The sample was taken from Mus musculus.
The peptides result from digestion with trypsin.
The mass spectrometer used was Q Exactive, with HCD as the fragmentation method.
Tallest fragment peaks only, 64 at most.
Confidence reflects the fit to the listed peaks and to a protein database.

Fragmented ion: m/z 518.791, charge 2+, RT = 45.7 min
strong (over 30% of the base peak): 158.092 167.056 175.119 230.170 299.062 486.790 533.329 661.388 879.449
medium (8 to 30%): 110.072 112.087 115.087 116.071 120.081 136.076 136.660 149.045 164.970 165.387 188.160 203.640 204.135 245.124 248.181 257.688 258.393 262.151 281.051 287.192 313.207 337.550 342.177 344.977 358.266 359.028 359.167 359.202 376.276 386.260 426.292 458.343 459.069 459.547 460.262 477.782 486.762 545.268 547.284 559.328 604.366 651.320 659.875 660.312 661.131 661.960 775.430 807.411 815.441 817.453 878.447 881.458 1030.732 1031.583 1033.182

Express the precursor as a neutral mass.
Take the m/z, subtract 1.00728, multiply what remains by 2, and you get 1035.567 Da.

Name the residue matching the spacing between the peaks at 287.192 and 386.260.
The gap is 99.068, which matches valine (V), residue mass 99.068.

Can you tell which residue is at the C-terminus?
Arginine (R)

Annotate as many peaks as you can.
{"175.119": "y1", "230.170": "intact tag", "158.092": "y1-17", "533.329": "b3", "661.388": "b5", "386.260": "b2", "604.366": "b4", "775.430": "b6", "112.087": "Imm-R-17", "287.192": "b1", "245.124": "y2-17", "358.266": "a2", "651.320": "y6", "120.081": "Imm-F", "262.151": "y2", "359.167": "y3-17"}

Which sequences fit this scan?
(tmt)-GVFAGNSR, probability 0.99

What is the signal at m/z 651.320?
m/z 651.320 is labelled y6, which refers to the last 6 residues (FAGNSR), charge 1+.

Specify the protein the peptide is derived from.
Protoporphyrinogen oxidase (Ppox, P51175), residues 169 to 176.

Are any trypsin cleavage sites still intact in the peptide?
There are none.